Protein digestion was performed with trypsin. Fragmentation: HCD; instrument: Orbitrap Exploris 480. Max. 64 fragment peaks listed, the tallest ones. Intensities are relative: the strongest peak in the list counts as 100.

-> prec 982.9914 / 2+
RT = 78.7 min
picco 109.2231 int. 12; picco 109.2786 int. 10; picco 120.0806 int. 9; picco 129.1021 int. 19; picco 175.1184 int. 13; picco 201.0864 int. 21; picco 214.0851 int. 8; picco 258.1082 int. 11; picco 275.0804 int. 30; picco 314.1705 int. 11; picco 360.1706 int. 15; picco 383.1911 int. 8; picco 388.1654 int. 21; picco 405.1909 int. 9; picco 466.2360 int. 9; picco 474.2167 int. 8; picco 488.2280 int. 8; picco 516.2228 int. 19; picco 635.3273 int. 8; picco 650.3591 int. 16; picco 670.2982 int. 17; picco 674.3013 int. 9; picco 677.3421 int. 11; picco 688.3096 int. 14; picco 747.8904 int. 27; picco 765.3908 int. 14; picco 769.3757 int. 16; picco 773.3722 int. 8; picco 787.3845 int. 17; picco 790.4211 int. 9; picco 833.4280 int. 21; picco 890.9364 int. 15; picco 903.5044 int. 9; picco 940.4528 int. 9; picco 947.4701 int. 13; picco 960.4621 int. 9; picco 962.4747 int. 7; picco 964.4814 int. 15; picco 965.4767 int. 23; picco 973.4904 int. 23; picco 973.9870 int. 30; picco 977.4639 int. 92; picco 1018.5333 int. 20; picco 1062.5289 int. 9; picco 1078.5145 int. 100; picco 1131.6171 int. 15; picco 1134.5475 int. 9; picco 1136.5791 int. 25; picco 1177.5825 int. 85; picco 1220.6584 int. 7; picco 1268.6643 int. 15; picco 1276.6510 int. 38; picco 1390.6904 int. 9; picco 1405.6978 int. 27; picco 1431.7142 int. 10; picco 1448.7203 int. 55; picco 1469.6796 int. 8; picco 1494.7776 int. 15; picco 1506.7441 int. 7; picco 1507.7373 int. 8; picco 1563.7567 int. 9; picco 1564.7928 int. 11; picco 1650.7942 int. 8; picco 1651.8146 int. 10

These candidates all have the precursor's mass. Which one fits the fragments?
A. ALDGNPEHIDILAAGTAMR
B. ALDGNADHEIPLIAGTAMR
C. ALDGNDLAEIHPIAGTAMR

ALDGNPEHIDILAAGTAMR, listed as A.

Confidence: 99%
Marked peaks: 175.1184 -> y1 | 360.1706 -> y3-NH3 | 677.3421 -> y7 | 747.8904 -> y14²⁺ | 790.4211 -> y8 | 833.4280 -> y16²⁺ | 890.9364 -> y17²⁺ | 903.5044 -> y9 | 947.4701 -> b9 | 973.9870 -> p-H2O²⁺ | 1018.5333 -> y10 | 1131.6171 -> y11 | 1268.6643 -> y12 | 1494.7776 -> y14
Looks chimeric with: AEISGTEVVTPDDALGYAR (2+), giving 201.0864 -> b2 | 314.1705 -> b3 | 650.3591 -> y6 | 688.3096 -> b7 | 765.3908 -> y7 | 787.3845 -> b8 | 977.4639 -> y9 | 1078.5145 -> y10 | 1177.5825 -> y11 | 1276.6510 -> y12 | 1405.6978 -> y13 | 1506.7441 -> y14 | 1563.7567 -> y15 | 1650.7942 -> y16